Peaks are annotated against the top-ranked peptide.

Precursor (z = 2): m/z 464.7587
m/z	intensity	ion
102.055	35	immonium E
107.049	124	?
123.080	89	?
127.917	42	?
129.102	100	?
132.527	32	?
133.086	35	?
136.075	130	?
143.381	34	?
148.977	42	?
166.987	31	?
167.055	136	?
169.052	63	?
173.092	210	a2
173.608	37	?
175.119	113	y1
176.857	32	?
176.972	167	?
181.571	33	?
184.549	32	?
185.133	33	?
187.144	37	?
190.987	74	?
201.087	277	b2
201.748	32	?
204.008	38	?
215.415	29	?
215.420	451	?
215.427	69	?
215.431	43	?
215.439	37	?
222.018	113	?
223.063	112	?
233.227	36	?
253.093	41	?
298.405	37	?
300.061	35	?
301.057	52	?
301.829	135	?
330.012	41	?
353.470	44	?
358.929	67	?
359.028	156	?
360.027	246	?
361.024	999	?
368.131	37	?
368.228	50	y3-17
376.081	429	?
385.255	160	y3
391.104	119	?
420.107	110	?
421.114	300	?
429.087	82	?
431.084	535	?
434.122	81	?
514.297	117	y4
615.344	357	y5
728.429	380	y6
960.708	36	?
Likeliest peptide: AEITEPLR (0.98)
Mods: none
Calculated mass: 927.5025 Da
Share of listed intensity explained: 23%
Cleavages seen: 5 of 7
Protein's organism: Synechocystis sp.

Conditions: Origin (species): Synechocystis sp. PCC 6803. Sample conditions: strain: PCC 6803 wild type; material: cells; genotype: wild type carrying rhamnose-inducible FLAG-tagged protein plasmid; medium: CD medium, high-density cultivation; time: 24 h after rhamnose induction; extract: anti-FLAG co-immunoprecipitation eluate. Digestion was done with trypsin. Acquired on Q Exactive HF. Fragment m/z values are singly charged equivalents where a charge could be assigned, and as recorded otherwise.